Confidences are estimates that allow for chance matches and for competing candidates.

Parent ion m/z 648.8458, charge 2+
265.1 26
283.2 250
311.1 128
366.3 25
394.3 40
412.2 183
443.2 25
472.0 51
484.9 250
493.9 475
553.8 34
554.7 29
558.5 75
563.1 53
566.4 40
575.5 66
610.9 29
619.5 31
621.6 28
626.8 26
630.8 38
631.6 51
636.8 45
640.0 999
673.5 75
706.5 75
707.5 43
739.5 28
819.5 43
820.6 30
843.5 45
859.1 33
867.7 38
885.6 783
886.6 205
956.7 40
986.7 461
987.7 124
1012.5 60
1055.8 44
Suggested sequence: FYTPDDIIGKK
Conf.: 99%
Mods: none
Chemical formula: C61H93N13O18
Error: +0.7 ppm
Backbone bonds with an ion: 5 of 10
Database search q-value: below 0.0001
From protein: Methionine--tRNA ligase (metG, P67578)
Position in protein: 601-611
Organism: Staphylococcus aureus
Peak assignments: 283.2 [a2] | 311.1 [b2] | 394.3 [b3-H2O] | 412.2 [b3] | 484.9 [y9-H2O++] | 493.9 [y9++] | 558.5 [y5] | 575.5 [y10++] | 640.0 [p-H2O++] | 673.5 [y6] | 885.6 [y8] | 886.6 [y8 13C] | 986.7 [y9] | 987.7 [y9 13C]

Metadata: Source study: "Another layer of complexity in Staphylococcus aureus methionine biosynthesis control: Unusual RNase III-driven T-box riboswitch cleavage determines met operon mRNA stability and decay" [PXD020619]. The biological material was derived from Staphylococcus aureus subsp. aureus str. Newman. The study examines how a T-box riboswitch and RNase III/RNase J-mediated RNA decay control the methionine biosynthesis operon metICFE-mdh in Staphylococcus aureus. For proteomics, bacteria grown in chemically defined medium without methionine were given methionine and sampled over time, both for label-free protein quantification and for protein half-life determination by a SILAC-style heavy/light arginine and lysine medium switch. Proteolysis was carried out with trypsin. Note that fragmentation was by CID. Fragment masses are of low resolution, good to about 0.5 m/z.